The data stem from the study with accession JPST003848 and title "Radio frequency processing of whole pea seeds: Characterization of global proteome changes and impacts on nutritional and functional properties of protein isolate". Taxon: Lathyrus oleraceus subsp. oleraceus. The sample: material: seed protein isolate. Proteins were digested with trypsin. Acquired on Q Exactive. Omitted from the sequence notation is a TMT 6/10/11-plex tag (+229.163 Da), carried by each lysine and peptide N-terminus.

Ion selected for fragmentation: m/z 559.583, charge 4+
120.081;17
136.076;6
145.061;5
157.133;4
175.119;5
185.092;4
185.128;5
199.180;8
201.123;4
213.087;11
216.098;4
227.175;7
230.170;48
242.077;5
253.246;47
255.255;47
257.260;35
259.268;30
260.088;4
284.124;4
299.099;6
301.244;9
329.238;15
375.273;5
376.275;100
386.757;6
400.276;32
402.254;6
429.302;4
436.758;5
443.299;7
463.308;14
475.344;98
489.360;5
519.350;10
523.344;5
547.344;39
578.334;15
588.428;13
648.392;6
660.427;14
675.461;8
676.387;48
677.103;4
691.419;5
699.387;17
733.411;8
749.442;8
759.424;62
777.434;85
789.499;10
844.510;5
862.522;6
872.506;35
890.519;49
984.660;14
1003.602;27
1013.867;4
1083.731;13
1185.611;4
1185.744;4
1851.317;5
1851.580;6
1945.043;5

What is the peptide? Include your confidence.
VAFETIILAGSDGGSIVK 99%

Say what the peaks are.
m/z 120.08: imm(F)
m/z 145.06: internal-GS
m/z 157.13: internal-LA-CO
m/z 185.13: internal-LA
m/z 199.18: internal-II-CO
m/z 201.12: internal-SI
m/z 216.10: internal-AGS
m/z 227.18: internal-II
m/z 230.17: intact tag
m/z 242.08: internal-GSD-H2O
m/z 260.09: internal-GSD
m/z 301.24: a1
m/z 329.24: b1
m/z 376.28: y1
m/z 400.28: b2
m/z 475.34: y2
m/z 519.35: a3
m/z 547.34: b3
m/z 588.43: y3
m/z 648.39: a4
m/z 675.46: y4
m/z 676.39: b4
m/z 749.44: a5
m/z 759.42: b5-H2O
m/z 777.43: b5
m/z 789.50: y6
m/z 862.52: a6
m/z 872.51: b6-H2O
m/z 890.52: b6
m/z 1003.60: b7

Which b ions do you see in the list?
b1, b2, b3, b4, b5, b6 and b7.

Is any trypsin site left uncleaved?
No, none.

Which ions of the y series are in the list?
y1, y2, y3, y4 and y6.

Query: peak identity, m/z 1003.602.
m/z 1003.602 is labelled b7, which refers to the first 7 residues (VAFETII), charge 1+.